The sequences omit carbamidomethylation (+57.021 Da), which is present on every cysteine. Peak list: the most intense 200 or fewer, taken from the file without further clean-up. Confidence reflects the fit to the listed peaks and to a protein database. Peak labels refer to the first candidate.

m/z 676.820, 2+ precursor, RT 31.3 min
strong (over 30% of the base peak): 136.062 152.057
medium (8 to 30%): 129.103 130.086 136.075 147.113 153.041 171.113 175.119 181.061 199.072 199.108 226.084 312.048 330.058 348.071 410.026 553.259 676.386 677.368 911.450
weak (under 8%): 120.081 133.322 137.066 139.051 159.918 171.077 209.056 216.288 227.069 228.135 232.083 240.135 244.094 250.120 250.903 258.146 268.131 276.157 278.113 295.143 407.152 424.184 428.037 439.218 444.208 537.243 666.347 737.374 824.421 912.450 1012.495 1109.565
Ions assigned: 147.113 (y_1 +K); 276.157 (y_2 +E); 439.218 (y_3 +Y); 553.259 (y_4 +N); 666.347 (y_5 +I); 737.374 (y_6 +A); 824.421 (y_7 +S); 911.450 (y_8 +S); 1012.495 (y_9 +T); 1109.565 (y_10 +P); 244.094 (b_2 +EN); 129.103 (y_1-18); 130.086 (y_1-17); 258.146 (y_2-18); 226.084 (b_2-18); 227.069 (b_2-17); 424.184 (b_4-18); 444.208 (PTSSA internal); 136.075 (imm(Y)); 912.450 (y_8+i)
Match: ENPTSSAINYEK
Probability: 0.99
Modified residues: none; Molecular formula: C57H89N15O23; Theoretical neutral mass: 1351.6256 Da; Explained intensity: 25%; Bond coverage: 10 of 11; Source protein: DNA 3'-5' helicase (PMI2477, B4EWU4); Location: 39-50; Residues the ladder does not order: E1-N2

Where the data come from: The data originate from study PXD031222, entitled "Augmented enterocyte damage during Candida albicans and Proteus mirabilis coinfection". Species in the dataset: Candida albicans and Proteus mirabilis HI4320. Sample details: strain: HI4320; medium: KBM cell culture medium; treatment: none (unconditioned medium); time: 5 h. For digestion, trypsin was used. Acquisition was done on Q Exactive HF.